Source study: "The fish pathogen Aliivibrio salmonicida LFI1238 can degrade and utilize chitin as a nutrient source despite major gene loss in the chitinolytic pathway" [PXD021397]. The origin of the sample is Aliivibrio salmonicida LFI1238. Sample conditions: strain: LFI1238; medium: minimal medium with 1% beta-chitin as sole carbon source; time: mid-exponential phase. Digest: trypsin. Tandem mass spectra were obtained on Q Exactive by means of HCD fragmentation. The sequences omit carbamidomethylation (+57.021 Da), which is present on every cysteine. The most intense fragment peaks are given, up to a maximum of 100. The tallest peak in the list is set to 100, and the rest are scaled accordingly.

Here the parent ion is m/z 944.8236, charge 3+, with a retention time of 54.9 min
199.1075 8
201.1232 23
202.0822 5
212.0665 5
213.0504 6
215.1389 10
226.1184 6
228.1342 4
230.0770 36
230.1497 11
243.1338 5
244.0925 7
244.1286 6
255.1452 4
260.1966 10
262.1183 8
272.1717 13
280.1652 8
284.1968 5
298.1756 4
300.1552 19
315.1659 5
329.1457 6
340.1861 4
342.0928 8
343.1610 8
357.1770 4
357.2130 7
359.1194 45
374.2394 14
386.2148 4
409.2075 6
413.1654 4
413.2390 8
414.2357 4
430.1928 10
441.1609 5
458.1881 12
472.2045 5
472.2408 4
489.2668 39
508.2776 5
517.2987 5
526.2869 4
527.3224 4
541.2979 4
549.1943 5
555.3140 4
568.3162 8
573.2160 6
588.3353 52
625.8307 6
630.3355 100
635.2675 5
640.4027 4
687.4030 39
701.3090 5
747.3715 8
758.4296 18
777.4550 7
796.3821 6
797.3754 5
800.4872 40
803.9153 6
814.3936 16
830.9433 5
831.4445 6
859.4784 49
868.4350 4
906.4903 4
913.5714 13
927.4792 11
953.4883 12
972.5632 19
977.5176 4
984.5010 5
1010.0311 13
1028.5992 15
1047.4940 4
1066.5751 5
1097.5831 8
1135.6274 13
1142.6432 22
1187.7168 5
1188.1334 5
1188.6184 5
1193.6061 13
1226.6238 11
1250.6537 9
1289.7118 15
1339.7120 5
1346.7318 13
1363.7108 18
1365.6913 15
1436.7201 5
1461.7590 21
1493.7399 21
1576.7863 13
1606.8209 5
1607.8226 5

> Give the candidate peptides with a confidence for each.
DNEVDKILGLEIGADDYITKPFNPR - very high, 99%

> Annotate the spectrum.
{"202.0822": "a2", "212.0665": "b2-H2O", "213.0504": "b2-NH3", "215.1389": "internal IT", "230.0770": "b2", "230.1497": "internal TK", "243.1338": "internal LE", "244.0925": "internal NE", "244.1286": "internal DK", "255.1452": "y2-NH3", "262.1183": "internal FN", "272.1717": "y2", "284.1968": "internal ILG", "300.1552": "internal GLE", "342.0928": "b3-NH3", "343.1610": "internal NEV", "357.1770": "internal IGAD", "357.2130": "internal DKI", "359.1194": "b3", "386.2148": "y3", "413.2390": "internal LGLE", "430.1928": "a4", "441.1609": "b4-NH3", "458.1881": "b4", "472.2408": "internal EVDK", "568.3162": "y9++", "573.2160": "b5", "625.8307": "y10++", "630.3355": "y5", "701.3090": "b6", "747.3715": "y13++", "758.4296": "y6", "796.3821": "b7-H2O", "797.3754": "b7-NH3", "803.9153": "y14++", "814.3936": "b7", "859.4784": "y7", "868.4350": "y15++", "927.4792": "b8", "953.4883": "y17++", "972.5632": "y8", "984.5010": "b9", "1010.0311": "y18++", "1066.5751": "y19++", "1097.5831": "b10", "1135.6274": "y9", "1188.1334": "y21++", "1226.6238": "b11", "1250.6537": "y10", "1339.7120": "b12", "1365.6913": "y11", "1436.7201": "y12", "1493.7399": "y13", "1606.8209": "y14", "1607.8226": "y14 isotope"}

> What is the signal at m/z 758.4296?
The ion at m/z 758.4296 is y6, corresponding to the last 6 residues (KPFNPR), charge 1+.

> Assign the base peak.
The signal at m/z 630.3355 corresponds to y5, namely the last 5 residues (PFNPR), charge 1+.